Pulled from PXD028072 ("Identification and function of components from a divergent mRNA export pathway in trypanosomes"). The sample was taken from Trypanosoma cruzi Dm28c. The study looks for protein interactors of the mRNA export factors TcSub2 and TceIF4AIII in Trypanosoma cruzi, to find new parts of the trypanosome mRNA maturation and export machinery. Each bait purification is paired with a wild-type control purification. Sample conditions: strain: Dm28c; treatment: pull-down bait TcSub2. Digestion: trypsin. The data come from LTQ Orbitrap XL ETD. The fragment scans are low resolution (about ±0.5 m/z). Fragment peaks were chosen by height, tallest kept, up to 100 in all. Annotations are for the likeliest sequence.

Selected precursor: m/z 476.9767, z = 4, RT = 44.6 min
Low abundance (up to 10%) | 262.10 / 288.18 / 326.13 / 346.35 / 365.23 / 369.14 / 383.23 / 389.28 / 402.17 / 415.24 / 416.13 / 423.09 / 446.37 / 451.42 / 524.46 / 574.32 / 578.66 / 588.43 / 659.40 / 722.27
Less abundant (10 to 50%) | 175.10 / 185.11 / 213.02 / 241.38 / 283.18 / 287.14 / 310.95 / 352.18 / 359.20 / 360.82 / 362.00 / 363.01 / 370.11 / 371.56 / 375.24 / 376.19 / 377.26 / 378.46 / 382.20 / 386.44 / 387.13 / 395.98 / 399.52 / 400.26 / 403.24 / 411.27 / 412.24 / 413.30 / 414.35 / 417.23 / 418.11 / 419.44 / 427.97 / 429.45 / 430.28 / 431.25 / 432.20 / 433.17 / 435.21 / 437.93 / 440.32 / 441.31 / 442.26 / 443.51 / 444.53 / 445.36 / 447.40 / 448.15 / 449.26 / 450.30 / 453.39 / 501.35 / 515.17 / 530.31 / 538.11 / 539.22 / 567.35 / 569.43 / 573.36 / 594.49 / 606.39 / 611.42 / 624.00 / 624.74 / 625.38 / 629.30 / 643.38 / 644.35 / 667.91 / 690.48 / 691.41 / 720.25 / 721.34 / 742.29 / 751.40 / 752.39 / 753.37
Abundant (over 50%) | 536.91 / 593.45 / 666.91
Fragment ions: y1 at 175.10; y2 at 262.10; y10 2+ at 536.91; y11 2+ at 593.45; y11 3+ at 395.98; y12 2+ at 666.91; b5 at 573.36; b6 at 720.25; b9 2+ at 524.46; b5 M+1 at 574.32; b6 M+1 at 721.34
Proposed sequence: RGQC(cam)AFIDVADMAHASR (0.70); or something unlisted (0.30)
Measured neutral mass: 1903.878 Da